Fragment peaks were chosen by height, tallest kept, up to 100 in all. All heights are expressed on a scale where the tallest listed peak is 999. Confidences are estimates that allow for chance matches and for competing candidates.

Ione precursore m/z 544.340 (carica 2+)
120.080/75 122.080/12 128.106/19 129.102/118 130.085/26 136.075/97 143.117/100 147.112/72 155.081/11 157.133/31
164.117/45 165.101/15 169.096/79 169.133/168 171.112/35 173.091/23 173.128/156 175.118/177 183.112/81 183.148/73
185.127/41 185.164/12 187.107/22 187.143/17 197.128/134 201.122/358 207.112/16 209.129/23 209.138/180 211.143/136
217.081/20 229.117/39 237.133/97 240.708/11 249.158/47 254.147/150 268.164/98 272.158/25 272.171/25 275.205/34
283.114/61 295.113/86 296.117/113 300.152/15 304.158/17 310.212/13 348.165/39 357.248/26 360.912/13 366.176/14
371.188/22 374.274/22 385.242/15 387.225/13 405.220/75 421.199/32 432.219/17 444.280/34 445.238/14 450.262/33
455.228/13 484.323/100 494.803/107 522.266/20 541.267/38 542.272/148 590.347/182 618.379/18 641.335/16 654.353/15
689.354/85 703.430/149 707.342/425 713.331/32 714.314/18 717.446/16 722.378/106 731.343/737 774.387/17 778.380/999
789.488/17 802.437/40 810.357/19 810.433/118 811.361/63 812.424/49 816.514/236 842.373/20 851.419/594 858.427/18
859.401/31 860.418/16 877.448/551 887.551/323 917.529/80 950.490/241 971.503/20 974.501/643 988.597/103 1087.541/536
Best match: VTALISEVKK [99%]
Monoisotopic mass: 1086.6649 Da; Explained intensity: 21%; Bond coverage: 8 of 9; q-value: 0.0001; Order not shown by the fragments: S6-E7
Assignments: y1-H2O = 129.102; y1-NH3 = 130.085; y1 = 147.112; a2 = 173.128; b2-H2O = 183.112; b2 = 201.122; b3-H2O = 254.147; b3 = 272.158; y2 = 275.205; y3-NH3 = 357.248; y3 = 374.274; b4 = 385.242; y8 2+ = 444.280; y9 2+ = 494.803; y5 = 590.347; y6 = 703.430; y7 = 816.514; y8 = 887.551; y9 = 988.597

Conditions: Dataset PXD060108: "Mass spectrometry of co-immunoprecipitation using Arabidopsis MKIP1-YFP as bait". Sampled organism(s): Arabidopsis thaliana. Experimental condition: strain: Col-0; extract: anti-YFP co-immunoprecipitate. The digestion used trypsin. Source instrument: Q Exactive. Peaks come from MaxQuant's processed lists, in which most multiply charged fragments are given as 1+.